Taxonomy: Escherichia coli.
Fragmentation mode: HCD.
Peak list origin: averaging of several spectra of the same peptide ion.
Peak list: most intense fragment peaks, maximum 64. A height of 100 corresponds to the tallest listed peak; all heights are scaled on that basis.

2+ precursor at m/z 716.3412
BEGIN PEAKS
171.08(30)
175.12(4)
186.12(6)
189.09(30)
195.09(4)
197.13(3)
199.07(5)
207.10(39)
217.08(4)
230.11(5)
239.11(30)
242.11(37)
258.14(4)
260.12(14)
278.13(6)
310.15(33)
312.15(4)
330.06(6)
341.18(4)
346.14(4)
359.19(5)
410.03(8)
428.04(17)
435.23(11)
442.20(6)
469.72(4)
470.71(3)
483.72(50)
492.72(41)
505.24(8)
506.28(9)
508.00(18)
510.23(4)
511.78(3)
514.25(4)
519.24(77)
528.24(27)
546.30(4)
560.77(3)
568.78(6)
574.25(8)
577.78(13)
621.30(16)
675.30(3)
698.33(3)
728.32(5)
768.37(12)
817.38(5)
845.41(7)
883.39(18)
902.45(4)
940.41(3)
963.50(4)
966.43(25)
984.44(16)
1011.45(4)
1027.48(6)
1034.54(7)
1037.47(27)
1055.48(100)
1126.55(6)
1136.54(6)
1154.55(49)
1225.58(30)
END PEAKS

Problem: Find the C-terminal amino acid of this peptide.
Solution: T, threonine.

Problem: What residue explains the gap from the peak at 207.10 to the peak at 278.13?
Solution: The step is 71.03; alanine (A) has residue mass 71.04 and matches it.

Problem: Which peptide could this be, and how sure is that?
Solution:
* THAPVDFDTAVAST, 0.99

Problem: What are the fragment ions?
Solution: 207.10 is y2 | 278.13 is y3 | 239.11 is b2 | 310.15 is b3 | 621.30 is b6 | 768.37 is b7 | 883.39 is b8 | 442.20 is b8++ | 984.44 is b9 | 492.72 is b9++ | 1055.48 is b10 | 528.24 is b10++ | 1154.55 is b11 | 577.78 is b11++ | 1225.58 is b12 | 189.09 is y2-H2O | 260.12 is y3-H2O | 359.19 is y4-H2O | 966.43 is b9-H2O | 483.72 is b9-H2O++ | 1037.47 is b10-H2O | 519.24 is b10-H2O++ | 1136.54 is b11-H2O | 568.78 is b11-H2O++ | 1027.48 is a10 | 1126.55 is a11 | 197.13 is internal-PV | 199.07 is internal-DT-H2O | 217.08 is internal-DT | 258.14 is internal-VAS | 312.15 is internal-PVD | 574.25 is internal-PVDFD | 675.30 is internal-PVDFDT

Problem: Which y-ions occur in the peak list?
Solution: y2 and y3.